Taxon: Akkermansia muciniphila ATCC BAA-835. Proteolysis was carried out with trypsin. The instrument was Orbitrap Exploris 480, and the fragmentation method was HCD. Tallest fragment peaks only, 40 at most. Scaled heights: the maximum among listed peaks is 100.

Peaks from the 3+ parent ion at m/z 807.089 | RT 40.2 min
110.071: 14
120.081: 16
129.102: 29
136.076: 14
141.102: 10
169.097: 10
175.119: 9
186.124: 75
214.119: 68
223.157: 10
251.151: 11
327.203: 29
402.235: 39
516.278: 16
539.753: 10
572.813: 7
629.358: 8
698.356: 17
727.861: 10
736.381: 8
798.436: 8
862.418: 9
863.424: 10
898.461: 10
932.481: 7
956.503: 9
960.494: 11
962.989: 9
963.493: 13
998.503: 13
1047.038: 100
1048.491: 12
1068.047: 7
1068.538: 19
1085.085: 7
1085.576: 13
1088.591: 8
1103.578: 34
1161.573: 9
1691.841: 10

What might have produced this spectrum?
NVLPAELLDERTEYFINPTGK
Confidence: 99%
Could also be: none

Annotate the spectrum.
120.081 (imm F) | 129.102 (y1-H2O) | 136.076 (imm Y) | 141.102 (internal PA-CO) | 169.097 (internal PA) | 186.124 (a2) | 214.119 (b2) | 327.203 (b3) | 402.235 (y4) | 516.278 (y5) | 629.358 (y6) | 698.356 (y18^3) | 727.861 (y12^2) | 898.461 (y15^2) | 962.989 (y16^2) | 963.493 (y16^2 iso1) | 998.503 (y17^2) | 1047.038 (y18^2) | 1068.538 (y9) | 1103.578 (y19^2)